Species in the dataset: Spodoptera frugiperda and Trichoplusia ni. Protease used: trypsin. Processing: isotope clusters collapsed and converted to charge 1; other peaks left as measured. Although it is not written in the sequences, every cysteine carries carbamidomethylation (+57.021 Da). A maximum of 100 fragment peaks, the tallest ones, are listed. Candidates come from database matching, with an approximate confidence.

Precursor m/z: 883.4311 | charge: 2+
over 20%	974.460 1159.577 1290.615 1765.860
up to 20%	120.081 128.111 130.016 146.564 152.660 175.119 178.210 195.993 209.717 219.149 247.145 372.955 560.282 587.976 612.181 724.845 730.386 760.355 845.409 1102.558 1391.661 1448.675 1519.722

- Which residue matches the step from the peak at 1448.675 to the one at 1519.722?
  For a gap of 71.047, the match is alanine (A), with residue mass 71.037.

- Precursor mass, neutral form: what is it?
  Multiplying (m/z − 1.00728) by 2 gives a neutral mass of 1764.848 Da.

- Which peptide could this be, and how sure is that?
  VFAGTMGKEDAVGNVDR 0.99

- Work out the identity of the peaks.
  1765.860 is p, 1159.577 is y(11), 1290.615 is y(12), 974.460 is y(9), 1448.675 is y(14), 247.145 is b(2), 730.386 is y(7), 219.149 is a(2), 175.119 is y(1), 1519.722 is y(15), 560.282 is y(5), 724.845 is y(14)(2+), 760.355 is y(15)(2+), 1102.558 is y(10), 845.409 is y(8), 1391.661 is y(13), 120.081 is immonium F

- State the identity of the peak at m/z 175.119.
  Ion y(1) is the peak at m/z 175.119: the last residue (R), charge 1+.

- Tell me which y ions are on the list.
  y1, y5, y7, y8, y9, y10, y11, y12, y13, y14 and y15.

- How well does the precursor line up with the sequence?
  Calculation gives m/z 883.4305, hence an error of +0.7 ppm.

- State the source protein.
  Regucalcin (LOC113500261, A0A7E5W7X7, Trichoplusia ni), residues 141 to 157.